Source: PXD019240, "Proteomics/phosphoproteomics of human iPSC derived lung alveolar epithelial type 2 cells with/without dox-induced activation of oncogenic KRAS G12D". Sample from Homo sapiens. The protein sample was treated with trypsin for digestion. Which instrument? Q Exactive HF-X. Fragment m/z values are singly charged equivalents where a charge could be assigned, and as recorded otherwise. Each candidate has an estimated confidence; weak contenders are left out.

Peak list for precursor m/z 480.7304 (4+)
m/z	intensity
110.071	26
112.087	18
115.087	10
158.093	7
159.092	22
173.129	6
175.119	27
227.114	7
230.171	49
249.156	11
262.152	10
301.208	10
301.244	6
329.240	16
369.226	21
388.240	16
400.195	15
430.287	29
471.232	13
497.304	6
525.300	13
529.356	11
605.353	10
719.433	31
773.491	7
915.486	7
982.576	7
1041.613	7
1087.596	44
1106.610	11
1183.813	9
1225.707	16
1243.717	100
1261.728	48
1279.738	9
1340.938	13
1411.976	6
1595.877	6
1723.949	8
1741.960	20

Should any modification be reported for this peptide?
Yes, specifically a TMT 6/10/11-plex tag on the N-terminus, phosphorylation on S5 and phosphorylation on S7.

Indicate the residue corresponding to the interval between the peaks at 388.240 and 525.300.
Difference 137.060, in line with histidine (H) (residue mass 137.059).

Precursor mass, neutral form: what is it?
The m/z less the proton mass (1.00728), all multiplied by 4, is 1918.892 Da.

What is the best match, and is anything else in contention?
[TMT6plex]-ASHWS[Phospho]RS[Phospho]PPRPPR [secure, 99%]

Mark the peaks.
110.071 imm. H | 112.087 imm. R-NH3 | 158.093 y1-NH3 | 159.092 imm. W | 175.119 y1 | 230.171 tag ion | 301.208 b1 | 369.226 y3 | 388.240 b2 | 497.304 a3 | 525.300 b3 | 605.353 y5-NH3 | 719.433 y6

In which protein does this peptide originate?
Cyclin-dependent kinase 11A (CDK11A, Q9UQ88), residues 216 to 228; the same sequence is also encoded elsewhere (other genes: 1).

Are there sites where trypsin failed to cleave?
The sequence shows 1: after R6.

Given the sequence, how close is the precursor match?
Taking 480.7303 as the calculated m/z, the error equals +0.3 ppm.

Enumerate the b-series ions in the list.
b1, b2 and b3.